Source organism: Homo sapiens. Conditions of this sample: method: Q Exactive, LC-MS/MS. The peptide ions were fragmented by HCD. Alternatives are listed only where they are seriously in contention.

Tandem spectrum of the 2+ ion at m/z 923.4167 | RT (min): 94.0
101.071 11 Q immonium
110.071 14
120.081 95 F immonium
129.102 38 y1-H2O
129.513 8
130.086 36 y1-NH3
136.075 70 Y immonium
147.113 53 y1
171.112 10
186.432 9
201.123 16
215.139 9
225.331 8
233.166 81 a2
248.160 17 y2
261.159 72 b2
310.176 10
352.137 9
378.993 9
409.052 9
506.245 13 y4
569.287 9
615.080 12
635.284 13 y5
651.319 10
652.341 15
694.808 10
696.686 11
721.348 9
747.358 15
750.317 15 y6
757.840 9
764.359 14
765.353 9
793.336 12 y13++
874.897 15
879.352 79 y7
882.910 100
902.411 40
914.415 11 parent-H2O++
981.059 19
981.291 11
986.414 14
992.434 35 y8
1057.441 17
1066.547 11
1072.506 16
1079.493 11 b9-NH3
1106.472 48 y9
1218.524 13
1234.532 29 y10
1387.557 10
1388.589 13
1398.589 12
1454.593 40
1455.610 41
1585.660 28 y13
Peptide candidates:
1. IFMGYQNIEDEEETK, probability 99%
Mods: none
Formula: C80H120N18O30S
Theoretical neutral mass: 1844.8138 Da
Precursor mass error: +2.7 ppm
Bond coverage: 10 of 14
Measured neutral mass: 1844.819 Da